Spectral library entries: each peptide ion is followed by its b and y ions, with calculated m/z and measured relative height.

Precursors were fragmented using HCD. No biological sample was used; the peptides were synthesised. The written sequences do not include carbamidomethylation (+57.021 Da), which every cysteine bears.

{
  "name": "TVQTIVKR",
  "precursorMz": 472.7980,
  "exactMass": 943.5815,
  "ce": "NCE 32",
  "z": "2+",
  "mz_values": [175.119,201.123,303.214,308.711,329.182,372.740,402.282,422.274,430.230,515.366,616.414,744.473,843.541],
  "intensity_values": [25,20,7,2,5,10,16,7,2,18,52,100,2],
  "annotation": ["y1","b2","y2","y5^2+","b3","y6^2+","y3","y7^2+","b4","y4","y5","y6","y7"]
}

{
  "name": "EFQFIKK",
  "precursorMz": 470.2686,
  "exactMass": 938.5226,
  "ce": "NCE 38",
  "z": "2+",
  "mz_values": [147.113,275.208,388.292,405.177,405.747,535.360,663.419,810.487],
  "intensity_values": [89,100,27,7,3,34,17,4],
  "annotation": ["y1","y2","y3","b3","y6^2+","y4","y5","y6"]
}

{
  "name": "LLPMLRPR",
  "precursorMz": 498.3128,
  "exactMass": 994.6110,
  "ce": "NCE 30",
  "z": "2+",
  "mz_values": [175.119,227.175,272.172,385.229,441.771,541.357,672.397,769.450],
  "intensity_values": [4,6,2,100,11,2,2,27],
  "annotation": ["y1","b2","y2","y6^2+","y7^2+","y4","y5","y6"]
}

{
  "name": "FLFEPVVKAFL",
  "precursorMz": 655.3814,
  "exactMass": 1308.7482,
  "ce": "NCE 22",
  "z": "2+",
  "mz_values": [132.102,261.160,279.170,350.207,387.250,408.228,451.771,478.302,516.300,525.305,537.271,577.371,581.847,589.834,634.324,676.439,733.392,773.492,832.460,902.535,960.555,1031.592,1049.603,1162.687,1178.661],
  "intensity_values": [8,63,9,1,30,28,2,13,12,13,39,7,2,13,1,3,2,100,6,17,1,11,32,1,6],
  "annotation": ["y1","b2","y2","y3","y7^2+","b3","y8^2+","y4","b9^2+","y9^2+","b4","y5","y10^2+","b10^2+","b5","y6","b6","y7","b7","y8","b8","b9","y9","y10","b10"]
}

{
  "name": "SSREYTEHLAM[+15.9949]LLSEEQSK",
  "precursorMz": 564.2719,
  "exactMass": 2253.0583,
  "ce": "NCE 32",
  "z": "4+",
  "mz_values": [147.113,234.145,354.164,362.203,368.509,392.188,441.200,491.246,495.717,545.600,552.259,587.778,620.289,623.278,661.296,703.325,707.321,717.838,820.405,853.369,962.454,990.428],
  "intensity_values": [7,5,2,3,2,3,4,11,18,2,17,51,9,1,100,3,68,25,4,4,1,5],
  "annotation": ["y1","y2","y6^2+","y3","b9^3+","b10^3+","b11^3+","y4","b8^2+","b14^3+","b9^2+","b10^2+","y5","b5","b11^2+","b18^3+","y6","b12^2+","y7","b7","y16^2+","b8"]
}

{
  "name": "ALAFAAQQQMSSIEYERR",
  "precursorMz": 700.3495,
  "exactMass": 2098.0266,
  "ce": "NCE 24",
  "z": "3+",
  "mz_values": [185.128,256.166,403.234,474.271,520.262,545.308,585.782,649.812,673.367,713.841,777.870,813.389,848.907,922.441,957.960],
  "intensity_values": [32,28,9,8,2,3,3,5,1,16,28,80,96,66,100],
  "annotation": ["b2","b3","b4","b5","y8^2+","b6","y9^2+","y10^2+","b7","y11^2+","y12^2+","y13^2+","y14^2+","y15^2+","y16^2+"]
}

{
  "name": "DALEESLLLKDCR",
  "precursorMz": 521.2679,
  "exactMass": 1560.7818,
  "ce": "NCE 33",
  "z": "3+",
  "mz_values": [175.119,187.071,289.639,300.155,335.150,346.181,402.723,429.198,450.177,459.266,502.781,567.303,578.271,614.327,631.824,688.366,691.356,723.885,804.440,917.524,1004.556,1133.598,1262.641],
  "intensity_values": [5,52,3,8,88,6,9,1,21,9,32,56,50,3,100,58,68,2,46,12,17,11,2],
  "annotation": ["y1","b2","y4^2+","b3","y2","y5^2+","y6^2+","b4","y3","y7^2+","y8^2+","y9^2+","y4","b11^2+","y10^2+","y11^2+","y5","y12^2+","y6","y7","y8","y9","y10"]
}

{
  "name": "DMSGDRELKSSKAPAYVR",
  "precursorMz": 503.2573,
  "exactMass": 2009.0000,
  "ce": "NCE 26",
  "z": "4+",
  "mz_values": [247.075,303.174,338.692,407.243,437.251,469.230,489.772,502.291,508.288,553.819,559.641,588.651,605.341,632.332,667.822,676.378,703.341],
  "intensity_values": [6,29,6,9,6,6,6,9,9,3,11,100,14,3,9,3,14],
  "annotation": ["b2","y5^2+","y6^2+","y11^3+","y3","b13^3+","y9^2+","y13^3+","y4","y10^2+","y15^3+","y16^3+","y5","y17^3+","b12^2+","y6","b13^2+"]
}

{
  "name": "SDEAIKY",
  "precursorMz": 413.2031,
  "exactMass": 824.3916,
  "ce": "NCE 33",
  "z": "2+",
  "mz_values": [182.081,203.066,310.176,332.109,403.146,423.260,494.297,623.340,644.325,738.367],
  "intensity_values": [38,62,100,22,15,13,16,18,4,5],
  "annotation": ["y1","b2","y2","b3","b4","y3","y4","y5","b6","y6"]
}

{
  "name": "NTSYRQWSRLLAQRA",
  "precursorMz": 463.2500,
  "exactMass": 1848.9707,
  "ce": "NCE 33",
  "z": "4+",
  "mz_values": [216.098,246.156,374.215,414.264,445.252,457.780,462.269,516.623,545.634,550.820,558.336,579.317,614.849,671.420],
  "intensity_values": [5,2,9,2,18,28,9,63,100,19,6,46,9,6],
  "annotation": ["b2","y2","y3","y7^2+","y4","y8^2+","y11^3+","y12^3+","y13^3+","y9^2+","y5","y14^3+","y10^2+","y6"]
}

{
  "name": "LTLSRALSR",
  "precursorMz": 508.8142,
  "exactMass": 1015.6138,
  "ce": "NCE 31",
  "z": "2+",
  "mz_values": [175.119,215.139,446.272,842.509],
  "intensity_values": [100,100,33,67],
  "annotation": ["y1","b2","y4","b8"]
}

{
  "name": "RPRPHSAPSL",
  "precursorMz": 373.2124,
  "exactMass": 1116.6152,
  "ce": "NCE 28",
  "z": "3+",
  "mz_values": [132.102,219.134,316.187,322.691,366.207,387.224,401.725,410.262,450.252,493.768,802.443,899.496],
  "intensity_values": [23,1,3,4,14,1,100,2,10,59,2,2],
  "annotation": ["y1","y2","y3","b5^2+","b6^2+","y4","b7^2+","b3","b8^2+","b9^2+","b7","b8"]
}

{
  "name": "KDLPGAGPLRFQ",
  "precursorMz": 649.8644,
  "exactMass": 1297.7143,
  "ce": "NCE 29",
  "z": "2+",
  "mz_values": [147.076,244.129,357.213,471.761,503.296,528.303,576.830,582.325,639.346,660.383,717.404,788.441,845.463,942.516,1055.600,1170.627],
  "intensity_values": [22,34,83,34,5,24,5,7,2,7,17,5,15,100,15,15],
  "annotation": ["y1","b2","b3","y9^2+","b10^2+","y10^2+","b11^2+","b6","b7","y5","y6","y7","y8","y9","y10","y11"]
}

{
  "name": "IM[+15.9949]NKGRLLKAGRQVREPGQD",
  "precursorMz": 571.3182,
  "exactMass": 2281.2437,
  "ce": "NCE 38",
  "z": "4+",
  "mz_values": [134.045,261.127,358.697,416.178,594.003,606.808,636.701,655.383,670.855,674.390,674.715,701.321,723.727,727.397,783.939,800.390,928.448],
  "intensity_values": [9,4,3,9,23,7,30,3,11,4,100,1,43,7,5,3,4],
  "annotation": ["y1","b2","b6^2+","y4","y16^3+","y11^2+","y17^3+","b17^3+","y12^2+","b18^3+","y18^3+","y6","y19^3+","y13^2+","y14^2+","y7","y8"]
}